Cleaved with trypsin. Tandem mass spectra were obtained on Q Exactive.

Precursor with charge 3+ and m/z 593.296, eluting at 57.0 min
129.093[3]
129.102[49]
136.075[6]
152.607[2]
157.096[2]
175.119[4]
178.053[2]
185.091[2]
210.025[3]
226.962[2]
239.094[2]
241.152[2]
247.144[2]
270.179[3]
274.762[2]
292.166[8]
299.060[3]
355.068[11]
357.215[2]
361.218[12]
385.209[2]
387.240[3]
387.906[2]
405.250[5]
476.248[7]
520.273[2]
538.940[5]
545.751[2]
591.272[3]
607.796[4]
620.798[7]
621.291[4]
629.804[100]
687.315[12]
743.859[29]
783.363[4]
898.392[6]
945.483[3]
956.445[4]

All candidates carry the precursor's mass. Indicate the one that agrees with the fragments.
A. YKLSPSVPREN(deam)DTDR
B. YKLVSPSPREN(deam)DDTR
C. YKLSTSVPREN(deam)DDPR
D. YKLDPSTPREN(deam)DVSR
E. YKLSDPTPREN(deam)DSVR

D
Matched ions (b and y): 5 for A, 6 for B, 5 for C, 10 for D and 8 for E.

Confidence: confident
Annotation: 629.804 is y11++ | 743.859 is y13++ | 687.315 is y12++ | 361.218 is y3+ | 292.166 is b2+ | 476.248 is y4+ | 620.798 is y11-H2O++ | 136.075 is imm. Y | 538.940 is y14+++ | 405.250 is b3+ | 175.119 is y1+ | 621.291 is y11-NH3++ | 956.445 is y8-NH3+ | 591.272 is y5+ | 387.240 is b3-H2O+ | 357.215 is internal KLD | 185.091 is internal PS | 157.096 is internal PS-CO | 520.273 is b4+